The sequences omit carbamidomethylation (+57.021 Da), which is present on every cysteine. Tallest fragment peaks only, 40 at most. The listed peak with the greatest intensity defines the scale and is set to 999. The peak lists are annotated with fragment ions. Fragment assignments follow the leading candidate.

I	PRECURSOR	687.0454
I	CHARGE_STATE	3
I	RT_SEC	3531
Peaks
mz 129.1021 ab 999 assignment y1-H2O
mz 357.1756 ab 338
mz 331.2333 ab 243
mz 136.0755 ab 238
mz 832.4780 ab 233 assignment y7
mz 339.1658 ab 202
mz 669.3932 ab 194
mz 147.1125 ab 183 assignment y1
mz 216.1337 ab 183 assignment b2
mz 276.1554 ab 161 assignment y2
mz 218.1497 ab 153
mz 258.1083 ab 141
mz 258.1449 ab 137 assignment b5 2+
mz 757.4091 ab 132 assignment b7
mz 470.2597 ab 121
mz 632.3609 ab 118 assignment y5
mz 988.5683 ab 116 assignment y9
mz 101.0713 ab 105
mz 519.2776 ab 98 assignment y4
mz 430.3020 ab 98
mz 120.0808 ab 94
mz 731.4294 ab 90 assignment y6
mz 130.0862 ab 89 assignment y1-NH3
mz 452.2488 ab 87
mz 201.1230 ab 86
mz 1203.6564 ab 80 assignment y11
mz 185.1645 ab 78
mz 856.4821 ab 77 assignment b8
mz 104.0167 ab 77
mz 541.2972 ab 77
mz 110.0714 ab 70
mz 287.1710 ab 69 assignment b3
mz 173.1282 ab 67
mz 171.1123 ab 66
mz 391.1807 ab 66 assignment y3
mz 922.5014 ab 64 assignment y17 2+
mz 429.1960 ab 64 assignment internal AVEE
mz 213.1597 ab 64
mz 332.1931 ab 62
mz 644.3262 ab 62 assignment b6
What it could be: {"SKAVEEIVNTGVTVIKDEK": "99%"}
Modified residues: none
Monoisotopic mass: 2058.1208 Da
Precursor error: -3.1 ppm
Precursor neutral mass: 2058.114 Da

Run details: Organism of origin: Homo sapiens. Conditions of this sample: material: ejaculated spermatozoa. Cleavage enzyme: trypsin. Precursor fragmentation: HCD.